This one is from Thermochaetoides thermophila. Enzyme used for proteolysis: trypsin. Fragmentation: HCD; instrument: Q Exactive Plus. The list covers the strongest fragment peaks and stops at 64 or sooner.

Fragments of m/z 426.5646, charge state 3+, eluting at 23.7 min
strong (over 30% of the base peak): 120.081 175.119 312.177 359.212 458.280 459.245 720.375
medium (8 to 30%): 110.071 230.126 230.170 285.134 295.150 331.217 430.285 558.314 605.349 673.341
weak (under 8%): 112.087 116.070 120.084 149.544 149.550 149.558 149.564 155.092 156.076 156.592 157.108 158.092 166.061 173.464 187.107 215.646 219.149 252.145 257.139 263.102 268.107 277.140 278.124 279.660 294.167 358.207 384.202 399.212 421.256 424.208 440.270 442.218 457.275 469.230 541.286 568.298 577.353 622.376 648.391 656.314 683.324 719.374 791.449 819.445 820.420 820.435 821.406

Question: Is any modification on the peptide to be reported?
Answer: Affirmative: a TMT 6/10/11-plex tag on the N-terminus.

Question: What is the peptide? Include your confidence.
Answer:
1. [TMT6plex]-EVFDVFHR - very strong, 99%

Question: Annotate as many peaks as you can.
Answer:
110.071,H immonium
112.087,R-NH3 immonium
120.081,F immonium
156.592,y2++
157.108,y1-H2O
158.092,y1-NH3
175.119,y1
230.126,y3++
230.170,whole tag
257.139,int. FH-CO
263.102,int. FD
279.660,y4++
285.134,int. FH
294.167,y2-H2O
295.150,y2-NH3
312.177,y2
331.217,a1
359.212,b1
384.202,int. VFH
430.285,a2
440.270,b2-H2O
442.218,y3-NH3
458.280,b2
459.245,y3
541.286,y4-NH3
558.314,y4
577.353,a3
605.349,b3
656.314,y5-NH3
673.341,y5
720.375,b4
791.449,a5
819.445,b5

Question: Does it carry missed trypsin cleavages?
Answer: Zero.

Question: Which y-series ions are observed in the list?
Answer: y1, y2, y3, y4 and y5.

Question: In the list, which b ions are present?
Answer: b1, b2, b3, b4 and b5.